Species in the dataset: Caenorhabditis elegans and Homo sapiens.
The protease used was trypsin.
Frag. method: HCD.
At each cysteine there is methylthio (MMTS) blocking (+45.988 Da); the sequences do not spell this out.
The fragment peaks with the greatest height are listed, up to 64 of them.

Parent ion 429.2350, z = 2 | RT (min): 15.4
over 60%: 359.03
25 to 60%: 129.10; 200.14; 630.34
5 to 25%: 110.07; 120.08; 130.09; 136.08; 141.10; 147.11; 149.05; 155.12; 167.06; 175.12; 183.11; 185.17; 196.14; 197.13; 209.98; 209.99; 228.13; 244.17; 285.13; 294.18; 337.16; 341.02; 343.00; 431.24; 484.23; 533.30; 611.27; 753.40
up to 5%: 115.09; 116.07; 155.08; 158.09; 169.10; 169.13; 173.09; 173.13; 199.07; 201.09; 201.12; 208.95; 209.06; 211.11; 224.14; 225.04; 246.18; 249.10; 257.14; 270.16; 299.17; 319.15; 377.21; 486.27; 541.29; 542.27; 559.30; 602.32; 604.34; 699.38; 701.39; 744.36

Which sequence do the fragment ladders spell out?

The uncharged mass of the precursor at m/z 429.2350 (2+) is 856.455 Da.

From the C-terminus, the y series, with water plus one proton (19.018) as its origin:
y1 147.11: +128.09 = K
y2 294.18: +147.07 = F
y3 431.24: +137.06 = H
y4 559.30: +128.06 = Q
y5 630.34: +71.04 = A
The gap from the last y ion to the whole peptide (MH+) is 227.12, which corresponds to a mass that would fit A + R, or L/I + N, or Q + V

b-ion ladder, read starting at the N-terminus, from a single proton (1.007):
b2 228.13: +227.12 = a mass that would fit A + R, or L/I + N, or Q + V
b3 299.17: +71.04 = A

What the steps support is {227.12}AQHFK; they leave the rest open.

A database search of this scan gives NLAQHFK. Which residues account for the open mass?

- NL: calculated 227.127, observed 227.12
The whole peptide comes to 856.456 Da, against 856.455 measured.

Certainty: 0.99
Identified fragments:
- a2, 200.14
- y1-H2O, 129.10
- y5, 630.34
- y1, 147.11
- imm. H, 110.07
- y3, 431.24
- internal AQH, 337.16
- y1-NH3, 130.09
- imm. F, 120.08
- b2, 228.13
- y2, 294.18
- internal AQHF, 484.23
- y4-NH3, 542.27
- b2-NH3, 211.11
- y4-H2O, 541.29
- b3, 299.17
- y4, 559.30